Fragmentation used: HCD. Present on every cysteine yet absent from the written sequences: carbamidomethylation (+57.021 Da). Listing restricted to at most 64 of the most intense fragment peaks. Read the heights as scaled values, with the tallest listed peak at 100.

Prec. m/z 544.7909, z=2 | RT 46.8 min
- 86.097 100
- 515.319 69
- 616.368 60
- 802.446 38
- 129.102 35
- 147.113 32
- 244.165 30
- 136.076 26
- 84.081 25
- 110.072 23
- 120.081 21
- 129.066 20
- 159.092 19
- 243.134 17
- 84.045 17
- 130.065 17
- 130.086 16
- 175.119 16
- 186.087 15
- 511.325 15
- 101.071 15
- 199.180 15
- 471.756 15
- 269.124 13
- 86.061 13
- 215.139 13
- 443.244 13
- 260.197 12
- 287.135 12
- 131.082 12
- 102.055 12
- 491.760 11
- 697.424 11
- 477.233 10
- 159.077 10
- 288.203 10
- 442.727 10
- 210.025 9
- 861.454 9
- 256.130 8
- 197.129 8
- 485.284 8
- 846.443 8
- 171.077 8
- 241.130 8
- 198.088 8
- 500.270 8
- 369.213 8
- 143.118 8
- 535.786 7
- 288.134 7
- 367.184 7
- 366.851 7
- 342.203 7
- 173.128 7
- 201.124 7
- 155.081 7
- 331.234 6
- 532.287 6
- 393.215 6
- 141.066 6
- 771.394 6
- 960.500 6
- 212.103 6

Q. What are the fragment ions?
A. y_1 = 147.113 | y_2 = 260.197 | y_3 = 331.234 | y_5 = 515.319 | y_6 = 616.368 | y_7 = 802.446 | b_2 = 129.066 | b_3 = 186.087 | b_4 = 287.135 | y_1-18 = 129.102 | y_1-17 = 130.086 | y_7-17(2+) = 393.215 | y_8-18(2+) = 443.244 | y_9-18(2+) = 471.756 | y_10-18(2+) = 500.270 | b_4-18 = 269.124 | a_2 = 101.071 | precursor-18(2+) = 535.786 | int(GT-28) = 131.082 | int(GT-18) = 141.066 | int(GT) = 159.077 | int(PSA) = 256.130 | int(TW) = 288.134 | int(PSAL) = 369.213 | Imm-K-17 = 84.081 | Imm-L/I = 86.097 | Imm-W = 159.092

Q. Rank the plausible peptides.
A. AGGTWTPSALK
Match probability: 0.99

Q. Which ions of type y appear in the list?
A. y1, y2, y3, y5, y6 and y7.